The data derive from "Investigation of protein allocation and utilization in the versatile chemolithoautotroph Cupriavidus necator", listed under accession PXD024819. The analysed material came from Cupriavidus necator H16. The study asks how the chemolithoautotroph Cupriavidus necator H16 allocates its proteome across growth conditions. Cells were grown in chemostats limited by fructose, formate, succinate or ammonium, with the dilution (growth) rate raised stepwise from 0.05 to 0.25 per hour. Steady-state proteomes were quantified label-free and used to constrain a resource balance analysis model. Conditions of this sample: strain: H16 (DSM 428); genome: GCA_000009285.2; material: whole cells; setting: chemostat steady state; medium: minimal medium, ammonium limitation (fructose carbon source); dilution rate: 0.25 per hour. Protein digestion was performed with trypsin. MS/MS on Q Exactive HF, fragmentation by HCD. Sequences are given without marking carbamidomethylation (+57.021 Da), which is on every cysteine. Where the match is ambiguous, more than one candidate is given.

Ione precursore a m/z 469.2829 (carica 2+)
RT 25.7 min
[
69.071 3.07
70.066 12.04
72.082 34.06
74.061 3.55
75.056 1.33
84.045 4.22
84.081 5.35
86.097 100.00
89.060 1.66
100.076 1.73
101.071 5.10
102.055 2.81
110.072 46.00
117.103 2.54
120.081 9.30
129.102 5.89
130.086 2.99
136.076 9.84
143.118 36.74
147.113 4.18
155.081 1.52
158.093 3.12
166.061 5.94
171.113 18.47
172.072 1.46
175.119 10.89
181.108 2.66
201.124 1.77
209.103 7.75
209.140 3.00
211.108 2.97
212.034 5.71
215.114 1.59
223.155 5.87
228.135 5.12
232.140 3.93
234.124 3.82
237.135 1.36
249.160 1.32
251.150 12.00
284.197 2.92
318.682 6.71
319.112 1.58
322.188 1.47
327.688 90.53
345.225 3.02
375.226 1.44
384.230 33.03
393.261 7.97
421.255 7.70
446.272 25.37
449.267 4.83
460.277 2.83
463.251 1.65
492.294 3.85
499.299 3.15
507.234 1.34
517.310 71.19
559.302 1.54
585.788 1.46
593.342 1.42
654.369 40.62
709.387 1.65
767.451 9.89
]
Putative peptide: GIIHATIGR
Confidence in the match: confident
Other possibilities: none
Mods: none
Calculated mass: 936.5505 Da
Explained intensity: 79%
Bonds covered: 7 of 8
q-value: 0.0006
Source protein: Large ribosomal subunit protein uL1 (rplA, Q0K603)
Residues: 169-177
Taxon: Cupriavidus necator
Measured neutral mass: 936.551 Da
Specificity: one end was not made by the enzyme
What each peak is:
  74.061 immonium T
  86.097 immonium L/I
  110.072 immonium H
  143.118 a(2)
  158.093 y(1)-NH3
  171.113 b(2)
  175.119 y(1)
  181.108 int. HA-CO
  209.103 int. HA
  215.114 y(2)-NH3
  223.155 int. IH-CO
  232.140 y(2)
  251.150 int. IH
  284.197 b(3)
  318.682 y(6)-H2O 2+
  322.188 int. IHA
  327.688 y(6) 2+
  345.225 y(3)
  375.226 y(7)-H2O 2+
  384.230 y(7) 2+
  393.261 a(4)
  421.255 b(4)
  446.272 y(4)
  460.277 precursor-H2O 2+
  492.294 b(5)
  499.299 y(5)-H2O
  517.310 y(5)
  593.342 b(6)
  654.369 y(6)
  767.451 y(7)